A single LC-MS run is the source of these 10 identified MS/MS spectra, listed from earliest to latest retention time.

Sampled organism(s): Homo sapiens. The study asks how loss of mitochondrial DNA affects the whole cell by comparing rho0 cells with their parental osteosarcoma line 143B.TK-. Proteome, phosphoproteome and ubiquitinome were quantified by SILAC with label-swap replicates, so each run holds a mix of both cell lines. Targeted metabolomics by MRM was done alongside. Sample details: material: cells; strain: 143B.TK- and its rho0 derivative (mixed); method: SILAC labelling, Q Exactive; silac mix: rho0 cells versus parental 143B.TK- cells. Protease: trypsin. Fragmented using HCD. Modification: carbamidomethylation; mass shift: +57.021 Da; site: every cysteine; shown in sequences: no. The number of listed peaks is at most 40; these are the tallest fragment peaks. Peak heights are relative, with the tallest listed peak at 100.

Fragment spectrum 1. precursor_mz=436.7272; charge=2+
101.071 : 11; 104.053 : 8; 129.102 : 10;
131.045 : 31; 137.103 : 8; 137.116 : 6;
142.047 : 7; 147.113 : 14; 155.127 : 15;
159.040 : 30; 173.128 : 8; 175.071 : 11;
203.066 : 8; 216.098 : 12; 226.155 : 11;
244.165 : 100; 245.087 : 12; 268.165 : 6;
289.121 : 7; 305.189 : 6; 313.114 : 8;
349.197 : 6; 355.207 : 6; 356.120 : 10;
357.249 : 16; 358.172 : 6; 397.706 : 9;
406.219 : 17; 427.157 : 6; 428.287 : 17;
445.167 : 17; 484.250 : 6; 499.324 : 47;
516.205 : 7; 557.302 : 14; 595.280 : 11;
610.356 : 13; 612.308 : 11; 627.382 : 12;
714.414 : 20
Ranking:
1) (carb)-DSQAALPK [99%]
Chemical formula: C36H61N11O14 | Calculated mass: 871.4399 Da | Error: -0.1 ppm | Backbone bonds with an ion: 7 of 7 | Taxon: Homo sapiens | Precursor neutral mass: 871.440 Da
Fragment ions: y1 147.113, y2 244.165, y3 357.249, y4 428.287, y5 499.324, y6 627.382, y7 714.414, b1 159.040, b4 445.167, b5 516.205, y1-H2O 129.102, y2-H2O 226.155, y6-NH3 610.356, y7-NH3(2+) 349.197, b3-H2O 356.120, b4-H2O 427.157, a1 131.045, int(SQ) 216.098, int(SQAA) 358.172, imm Q 101.071

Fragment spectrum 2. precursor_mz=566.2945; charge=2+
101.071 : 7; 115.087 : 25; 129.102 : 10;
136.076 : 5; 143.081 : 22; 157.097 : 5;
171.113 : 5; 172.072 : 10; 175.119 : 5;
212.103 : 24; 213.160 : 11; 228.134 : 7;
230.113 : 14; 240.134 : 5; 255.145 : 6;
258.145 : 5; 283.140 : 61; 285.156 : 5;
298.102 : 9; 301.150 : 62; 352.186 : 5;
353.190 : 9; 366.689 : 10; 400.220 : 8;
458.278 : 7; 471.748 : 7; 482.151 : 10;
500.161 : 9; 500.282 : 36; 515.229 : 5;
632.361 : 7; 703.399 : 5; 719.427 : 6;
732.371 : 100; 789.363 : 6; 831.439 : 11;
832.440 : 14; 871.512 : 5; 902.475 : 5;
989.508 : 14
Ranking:
1) (carb)-VSAVPTNMAAK [90%]
Chemical formula: C47H82N14O16S | Calculated mass: 1130.5754 Da | Error: -0.8 ppm | Backbone bonds with an ion: 4 of 10 | Taxon: Homo sapiens | Precursor neutral mass: 1130.574 Da
Fragment ions: y7 732.371, y7(2+) 366.689, y8 831.439, y9 902.475, y10 989.508, b1 143.081, b2 230.113, b3 301.150, b4 400.220, y1-H2O 129.102, b2-H2O 212.103, b3-H2O 283.140, a1 115.087, int(AV) 171.113, int(SAV-H2O) 240.134, int(SAV) 258.145, int(PTNMA) 515.229

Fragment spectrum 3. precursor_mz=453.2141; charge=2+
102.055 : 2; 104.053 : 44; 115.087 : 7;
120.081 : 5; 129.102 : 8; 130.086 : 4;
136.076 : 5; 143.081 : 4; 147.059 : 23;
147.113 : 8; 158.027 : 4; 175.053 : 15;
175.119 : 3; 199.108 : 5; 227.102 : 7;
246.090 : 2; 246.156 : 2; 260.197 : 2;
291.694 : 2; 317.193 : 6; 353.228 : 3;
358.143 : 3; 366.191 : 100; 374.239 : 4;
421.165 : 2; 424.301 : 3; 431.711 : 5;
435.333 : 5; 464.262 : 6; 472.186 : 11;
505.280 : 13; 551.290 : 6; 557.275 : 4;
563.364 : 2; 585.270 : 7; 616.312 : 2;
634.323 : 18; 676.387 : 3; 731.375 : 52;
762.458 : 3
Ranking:
1) (carb)-MPEMNIK [99%]
Chemical formula: C37H64N10O12S2 | Calculated mass: 904.4147 Da | Error: -1.1 ppm | Backbone bonds with an ion: 6 of 6 | Taxon: Homo sapiens | Precursor neutral mass: 904.414 Da
Fragment ions: y1 147.113, y2 260.197, y3 374.239, y4 505.280, y5 634.323, y6 731.375, y6(2+) 366.191, b1 175.053, y1-H2O 129.102, y1-NH3 130.086, y5-H2O 616.312, a1 147.059, int(PE-CO) 199.108, int(PE) 227.102, int(MN) 246.090, int(PEM) 358.143, int(PEMN) 472.186, int(PEMNI) 585.270, imm E 102.055, imm M 104.053

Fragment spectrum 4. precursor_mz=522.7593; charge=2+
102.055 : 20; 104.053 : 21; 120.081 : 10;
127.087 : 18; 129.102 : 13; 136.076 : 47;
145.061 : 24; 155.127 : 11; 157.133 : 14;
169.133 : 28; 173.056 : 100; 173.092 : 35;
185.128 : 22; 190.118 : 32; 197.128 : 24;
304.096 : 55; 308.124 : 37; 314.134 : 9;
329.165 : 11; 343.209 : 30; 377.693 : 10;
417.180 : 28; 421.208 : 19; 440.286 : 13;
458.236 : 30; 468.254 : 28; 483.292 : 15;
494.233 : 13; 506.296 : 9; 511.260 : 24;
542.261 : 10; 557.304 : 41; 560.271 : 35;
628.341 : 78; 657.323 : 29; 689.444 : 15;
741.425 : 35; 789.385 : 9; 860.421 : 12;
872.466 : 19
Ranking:
1) (carb)-EMLAVDAPR [99%]
Chemical formula: C43H73N13O15S | Calculated mass: 1043.5070 Da | Error: -2.8 ppm | Backbone bonds with an ion: 6 of 8 | Taxon: Homo sapiens | Precursor neutral mass: 1043.504 Da
Fragment ions: y3 343.209, y4 458.236, y5 557.304, y6 628.341, y7 741.425, y8 872.466, b1 173.056, b2 304.096, b3 417.180, a1 145.061, int(LA-CO) 157.133, int(LA) 185.128, imm E 102.055, imm M 104.053

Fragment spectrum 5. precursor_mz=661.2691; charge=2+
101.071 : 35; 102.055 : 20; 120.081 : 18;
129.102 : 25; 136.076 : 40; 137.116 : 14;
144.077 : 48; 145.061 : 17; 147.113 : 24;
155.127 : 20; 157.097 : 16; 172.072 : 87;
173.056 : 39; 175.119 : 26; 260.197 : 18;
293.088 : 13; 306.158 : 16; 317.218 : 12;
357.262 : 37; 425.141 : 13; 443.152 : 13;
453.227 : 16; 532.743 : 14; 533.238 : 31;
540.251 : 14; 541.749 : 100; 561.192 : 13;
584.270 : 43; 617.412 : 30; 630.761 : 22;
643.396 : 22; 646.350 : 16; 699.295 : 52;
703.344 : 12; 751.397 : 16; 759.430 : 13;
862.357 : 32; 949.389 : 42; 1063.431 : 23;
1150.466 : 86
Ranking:
1) (carb)-QSNSYDMFMR [99%]
Chemical formula: C54H80N16O19S2 | Calculated mass: 1320.5227 Da | Error: +0.7 ppm | Backbone bonds with an ion: 9 of 9 | Taxon: Homo sapiens | Precursor neutral mass: 1320.524 Da
Fragment ions: y1 175.119, y2 306.158, y3 453.227, y4 584.270, y5 699.295, y6 862.357, y7 949.389, y8 1063.431, y9 1150.466, b1 172.072, b4-NH3 443.152, a1 144.077, imm Q 101.071, imm F 120.081, imm Y 136.076

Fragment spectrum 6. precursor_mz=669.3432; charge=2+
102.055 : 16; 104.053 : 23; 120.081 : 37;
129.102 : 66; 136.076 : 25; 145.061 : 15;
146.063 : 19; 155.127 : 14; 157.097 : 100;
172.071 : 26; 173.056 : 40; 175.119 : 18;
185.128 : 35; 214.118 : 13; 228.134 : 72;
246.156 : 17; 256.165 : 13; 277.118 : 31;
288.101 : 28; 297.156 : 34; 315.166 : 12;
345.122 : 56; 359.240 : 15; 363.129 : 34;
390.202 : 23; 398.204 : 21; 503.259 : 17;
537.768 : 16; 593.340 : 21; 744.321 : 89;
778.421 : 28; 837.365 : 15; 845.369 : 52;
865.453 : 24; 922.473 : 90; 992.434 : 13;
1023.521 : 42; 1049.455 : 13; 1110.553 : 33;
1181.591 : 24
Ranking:
1) (carb)-LASTGSGQSFLAR [99%]
Chemical formula: C56H92N18O20 | Calculated mass: 1336.6735 Da | Error: -1.3 ppm | Backbone bonds with an ion: 10 of 12 | Taxon: Homo sapiens | Precursor neutral mass: 1336.672 Da
Fragment ions: y1 175.119, y2 246.156, y3 359.240, y5 593.340, y7 778.421, y8 865.453, y9 922.473, y10 1023.521, y11 1110.553, y12 1181.591, b1 157.097, b2 228.134, b3 315.166, y10-H2O(2+) 503.259, b3-H2O 297.156, b4-H2O 398.204, a1 129.102, int(GS) 145.061, int(LA) 185.128, imm F 120.081

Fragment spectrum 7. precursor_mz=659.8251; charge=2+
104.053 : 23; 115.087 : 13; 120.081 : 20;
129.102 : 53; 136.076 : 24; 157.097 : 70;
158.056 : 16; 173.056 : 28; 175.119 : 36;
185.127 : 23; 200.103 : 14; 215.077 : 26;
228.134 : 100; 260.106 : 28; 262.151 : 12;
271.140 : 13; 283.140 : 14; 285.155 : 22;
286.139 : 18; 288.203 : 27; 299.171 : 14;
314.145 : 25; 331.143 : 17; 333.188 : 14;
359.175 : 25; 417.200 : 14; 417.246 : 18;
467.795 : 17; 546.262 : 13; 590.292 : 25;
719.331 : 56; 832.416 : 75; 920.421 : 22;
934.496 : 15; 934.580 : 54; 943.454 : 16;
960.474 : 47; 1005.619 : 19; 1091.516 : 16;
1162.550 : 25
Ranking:
1) (carb)-LAMQLEEQASR [99%]
Chemical formula: C53H91N17O20S | Calculated mass: 1317.6347 Da | Error: +0.7 ppm | Backbone bonds with an ion: 9 of 10 | Taxon: Homo sapiens | Precursor neutral mass: 1317.636 Da
Fragment ions: y1 175.119, y2 262.151, y3 333.188, y5 590.292, y6 719.331, y7 832.416, y8 960.474, y9 1091.516, y9(2+) 546.262, y10 1162.550, b1 157.097, b2 228.134, b3 359.175, y8-NH3 943.454, a1 129.102, int(QA) 200.103, int(MQ) 260.106, int(AMQ) 331.143, imm M 104.053

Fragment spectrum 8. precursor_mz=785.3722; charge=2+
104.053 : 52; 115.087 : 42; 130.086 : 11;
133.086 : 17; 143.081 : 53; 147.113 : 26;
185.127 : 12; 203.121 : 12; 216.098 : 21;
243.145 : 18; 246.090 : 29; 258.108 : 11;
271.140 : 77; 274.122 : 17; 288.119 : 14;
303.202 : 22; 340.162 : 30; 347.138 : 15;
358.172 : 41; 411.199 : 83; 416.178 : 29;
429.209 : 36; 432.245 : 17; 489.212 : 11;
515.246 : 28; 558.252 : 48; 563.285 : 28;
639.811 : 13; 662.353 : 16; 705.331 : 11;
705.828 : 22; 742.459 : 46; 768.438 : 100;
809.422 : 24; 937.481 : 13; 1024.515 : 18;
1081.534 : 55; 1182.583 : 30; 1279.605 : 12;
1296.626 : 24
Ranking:
1) (carb)-VMNTGSQFVMEGVK [99%]
Chemical formula: C66H108N18O22S2 | Calculated mass: 1568.7327 Da | Error: -1.8 ppm | Backbone bonds with an ion: 12 of 13 | Taxon: Homo sapiens | Precursor neutral mass: 1568.730 Da
Fragment ions: y1 147.113, y3 303.202, y4 432.245, y5 563.285, y6 662.353, y7 809.422, y8 937.481, y9 1024.515, y10 1081.534, y11 1182.583, y12 1296.626, b1 143.081, b2 274.122, b4 489.212, y1-NH3 130.086, y12-NH3 1279.605, y12-H2O(2+) 639.811, y13-H2O(2+) 705.331, y13-NH3(2+) 705.828, a1 115.087, int(NT) 216.098, int(MN) 246.090, int(MNT) 347.138, imm M 104.053

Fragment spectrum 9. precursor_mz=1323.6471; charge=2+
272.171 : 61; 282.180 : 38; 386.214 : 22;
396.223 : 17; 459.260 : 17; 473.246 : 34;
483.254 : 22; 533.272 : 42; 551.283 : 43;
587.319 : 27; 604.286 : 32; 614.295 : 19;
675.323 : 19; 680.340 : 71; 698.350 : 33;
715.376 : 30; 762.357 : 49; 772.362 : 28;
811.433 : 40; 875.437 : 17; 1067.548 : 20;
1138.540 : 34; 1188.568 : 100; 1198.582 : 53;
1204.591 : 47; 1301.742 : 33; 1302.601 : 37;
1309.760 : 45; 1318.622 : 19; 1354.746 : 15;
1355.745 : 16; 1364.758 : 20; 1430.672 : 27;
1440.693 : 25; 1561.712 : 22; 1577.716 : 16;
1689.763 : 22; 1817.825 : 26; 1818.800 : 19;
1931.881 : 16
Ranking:
1) QQLPTFLQQMQNPDTLSAMSNPR isolated at M+1 [90%]
Chemical formula: C112H181N33O37S2 | Calculated mass: 2644.2738 Da | Backbone bonds with an ion: 15 of 22 | Taxon: Homo sapiens | Precursor neutral mass: 2645.280 Da (M+1 peak)
Fragment ions: y2 272.171, y3 386.214, y4 473.246, y5 604.286, y6 675.323, y7 762.357, y8 875.437, y11 1188.568, y12 1302.601, y13 1430.672, y14 1561.712, y15 1689.763, y16 1817.825, y20(2+) 1138.540, b6 715.376, b5-NH3 551.283, b6-NH3 698.350, b7-NH3 811.433, b9-NH3 1067.548, b10-NH3 1198.582, b12-NH3 1440.693, int(LPTF) 459.260, int(PTFLQ) 587.319

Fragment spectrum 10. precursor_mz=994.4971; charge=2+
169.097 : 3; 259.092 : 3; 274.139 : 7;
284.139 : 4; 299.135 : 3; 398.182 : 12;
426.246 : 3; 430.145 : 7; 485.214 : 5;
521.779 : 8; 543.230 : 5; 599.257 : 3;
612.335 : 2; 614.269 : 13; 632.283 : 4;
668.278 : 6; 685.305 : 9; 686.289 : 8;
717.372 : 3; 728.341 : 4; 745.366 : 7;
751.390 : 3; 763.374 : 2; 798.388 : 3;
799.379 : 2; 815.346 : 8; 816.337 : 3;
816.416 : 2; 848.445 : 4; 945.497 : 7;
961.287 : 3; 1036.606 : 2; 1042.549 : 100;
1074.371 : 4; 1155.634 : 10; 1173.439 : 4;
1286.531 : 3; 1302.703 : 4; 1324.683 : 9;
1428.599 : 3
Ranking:
1) (carb)-SAPWNSFLPPPPPMPGPR [99%]
Chemical formula: C93H134N24O23S | Calculated mass: 1986.9774 Da | Error: +1.1 ppm | Backbone bonds with an ion: 10 of 17 | Taxon: Homo sapiens | Precursor neutral mass: 1986.980 Da
Fragment ions: y4 426.246, y7 751.390, y8 848.445, y9 945.497, y10 1042.549, y10(2+) 521.779, y11 1155.634, y12 1302.703, b3 299.135, b4 485.214, b5 599.257, b6 686.289, b6-H2O 668.278, b7-H2O 815.346, b7-NH3 816.337, int(AP) 169.097, int(PW) 284.139, int(PWN) 398.182, int(PWNSF) 632.283, int(PWNSFL) 745.366